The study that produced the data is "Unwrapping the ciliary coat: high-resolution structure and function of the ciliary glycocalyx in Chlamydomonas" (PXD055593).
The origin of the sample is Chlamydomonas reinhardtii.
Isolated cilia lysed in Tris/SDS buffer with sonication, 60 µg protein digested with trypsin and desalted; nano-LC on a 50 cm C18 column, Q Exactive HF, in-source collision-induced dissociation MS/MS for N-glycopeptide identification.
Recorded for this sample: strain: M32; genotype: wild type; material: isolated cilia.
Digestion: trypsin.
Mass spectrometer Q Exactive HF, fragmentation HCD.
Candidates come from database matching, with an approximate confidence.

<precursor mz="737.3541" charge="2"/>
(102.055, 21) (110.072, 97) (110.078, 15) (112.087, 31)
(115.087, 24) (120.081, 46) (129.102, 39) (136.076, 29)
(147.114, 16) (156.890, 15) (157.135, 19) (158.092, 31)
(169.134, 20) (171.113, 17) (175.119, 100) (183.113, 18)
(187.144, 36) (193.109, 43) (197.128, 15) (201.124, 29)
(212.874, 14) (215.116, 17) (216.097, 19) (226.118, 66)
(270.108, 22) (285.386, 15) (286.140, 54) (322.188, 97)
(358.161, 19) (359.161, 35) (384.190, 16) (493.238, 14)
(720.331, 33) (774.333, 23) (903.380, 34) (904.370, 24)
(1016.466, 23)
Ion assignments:
  175.119 y1 +R
  322.188 y2 +F
  774.333 y6
  903.380 y7 +E
  1016.466 y8 +I
  171.113 b2 +LG
  286.140 b3 +D
  158.092 y1-NH3
  102.055 imm. E
  112.087 imm. R-NH3
  120.081 imm. F
  136.076 imm. Y
Assignment: LGDATIEYSSDFR (prob. 99%)
Modifications: none | Calculated monoisotopic mass: 1472.6783 Da | Precursor mass error: +10.4 ppm | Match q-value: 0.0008 | Protein: AAA+ ATPase domain-containing protein (CHLRE_16g685450v5, A0A2K3CUR8) | Residues: 3239-3251 | Order not fixed by the main ion series: L1-G2, A4-T5, Y8-D11